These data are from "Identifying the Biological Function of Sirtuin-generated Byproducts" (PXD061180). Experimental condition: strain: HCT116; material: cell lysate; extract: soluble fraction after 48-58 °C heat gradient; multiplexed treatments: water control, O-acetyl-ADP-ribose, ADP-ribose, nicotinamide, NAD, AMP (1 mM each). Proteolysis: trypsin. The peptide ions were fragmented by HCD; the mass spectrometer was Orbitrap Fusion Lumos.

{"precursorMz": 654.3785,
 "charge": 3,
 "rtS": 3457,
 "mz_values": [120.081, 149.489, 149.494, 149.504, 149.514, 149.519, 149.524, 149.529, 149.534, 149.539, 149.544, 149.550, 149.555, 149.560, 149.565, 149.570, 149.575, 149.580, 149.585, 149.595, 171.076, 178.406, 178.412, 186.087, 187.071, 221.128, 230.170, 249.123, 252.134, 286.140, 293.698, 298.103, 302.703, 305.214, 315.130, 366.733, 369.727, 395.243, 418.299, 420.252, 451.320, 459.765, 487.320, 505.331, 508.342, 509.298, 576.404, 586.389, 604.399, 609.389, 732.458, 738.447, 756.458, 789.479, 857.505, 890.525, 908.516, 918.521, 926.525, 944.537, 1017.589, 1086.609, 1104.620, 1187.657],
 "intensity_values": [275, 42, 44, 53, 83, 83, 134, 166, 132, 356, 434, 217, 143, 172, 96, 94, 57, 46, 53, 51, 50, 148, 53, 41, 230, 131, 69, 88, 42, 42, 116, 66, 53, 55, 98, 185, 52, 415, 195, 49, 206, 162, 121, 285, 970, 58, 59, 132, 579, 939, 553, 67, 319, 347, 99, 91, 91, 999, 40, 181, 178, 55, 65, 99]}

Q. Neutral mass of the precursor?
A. By the relation M = (m/z − 1.00728) × 3, M is 1960.114 Da.

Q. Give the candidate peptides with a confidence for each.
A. [TMTpro]-LSVQGEVSTFTGK[TMTpro]
How sure: 99%

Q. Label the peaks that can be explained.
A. 120.081 is immonium F, 186.087 is int QG, 187.071 is int GE, 221.128 is int TF-CO, 249.123 is int TF, 286.140 is int GEV, 305.214 is intact tag, 315.130 is int QGE, 369.727 is y(4)-H2O++, 418.299 is b(1), 420.252 is y(5)-H2O++, 451.320 is y(1), 487.320 is b(2)-H2O, 505.331 is b(2), 508.342 is y(2), 576.404 is a(3), 586.389 is b(3)-H2O, 604.399 is b(3), 609.389 is y(3), 732.458 is b(4), 738.447 is y(4)-H2O, 756.458 is y(4), 789.479 is b(5), 857.505 is y(5), 890.525 is a(6), 918.521 is b(6), 926.525 is y(6)-H2O, 944.537 is y(6), 1017.589 is b(7), 1086.609 is b(8)-H2O, 1104.620 is b(8), 1187.657 is b(9)-H2O

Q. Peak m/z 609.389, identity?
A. Peak at m/z 609.389, assigned y(3): the last 3 residues (TGK), charge 1+.

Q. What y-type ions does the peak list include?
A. y1, y2, y3, y4, y5 and y6.